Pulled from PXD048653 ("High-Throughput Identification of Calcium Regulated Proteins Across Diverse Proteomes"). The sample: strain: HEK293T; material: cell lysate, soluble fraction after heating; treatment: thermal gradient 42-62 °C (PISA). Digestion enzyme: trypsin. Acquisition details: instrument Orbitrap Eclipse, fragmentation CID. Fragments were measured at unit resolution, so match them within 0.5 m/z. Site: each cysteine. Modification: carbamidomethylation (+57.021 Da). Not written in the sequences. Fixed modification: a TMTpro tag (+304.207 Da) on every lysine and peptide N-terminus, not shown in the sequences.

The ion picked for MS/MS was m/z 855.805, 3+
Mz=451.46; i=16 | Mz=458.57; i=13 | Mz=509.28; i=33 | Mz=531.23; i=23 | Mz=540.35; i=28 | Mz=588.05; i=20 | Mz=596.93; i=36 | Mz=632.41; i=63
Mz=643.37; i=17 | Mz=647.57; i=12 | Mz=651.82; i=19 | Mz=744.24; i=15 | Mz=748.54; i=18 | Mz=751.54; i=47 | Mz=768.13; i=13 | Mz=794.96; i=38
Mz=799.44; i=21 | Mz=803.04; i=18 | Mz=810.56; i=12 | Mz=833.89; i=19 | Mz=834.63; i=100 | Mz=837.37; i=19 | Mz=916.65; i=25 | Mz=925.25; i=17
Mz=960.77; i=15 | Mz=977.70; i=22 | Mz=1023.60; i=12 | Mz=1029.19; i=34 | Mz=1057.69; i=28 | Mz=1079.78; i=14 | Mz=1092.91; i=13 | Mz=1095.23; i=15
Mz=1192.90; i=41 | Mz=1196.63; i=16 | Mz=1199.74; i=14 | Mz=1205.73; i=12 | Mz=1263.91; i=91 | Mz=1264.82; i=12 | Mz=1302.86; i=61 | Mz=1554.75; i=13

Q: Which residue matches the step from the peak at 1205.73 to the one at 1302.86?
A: The gap comes to 97.13. The residue that fits is proline (P), residue mass 97.05.

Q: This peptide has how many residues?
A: It contains 21 residues.

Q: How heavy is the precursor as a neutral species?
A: 2564.393 Da, obtained as 3 × (m/z − 1.00728).

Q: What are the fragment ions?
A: y4 509.28, y6 751.54, y8 977.70, y10 1205.73, y11 1302.86, y11++ 651.82, y13++ 744.24, b4 647.57, b5 748.54, b7 916.65, b8 1079.78, b9 1192.90, b10 1263.91, b10++ 632.41, b13++ 794.96, b17++ 1029.19, b18++ 1057.69, b20++ 1196.63, b10 isotope 1264.82

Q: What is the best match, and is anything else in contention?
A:
* SVVGTPAYLAPEVLLNQGYNR	0.99

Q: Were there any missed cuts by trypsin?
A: Missed cleavages: none.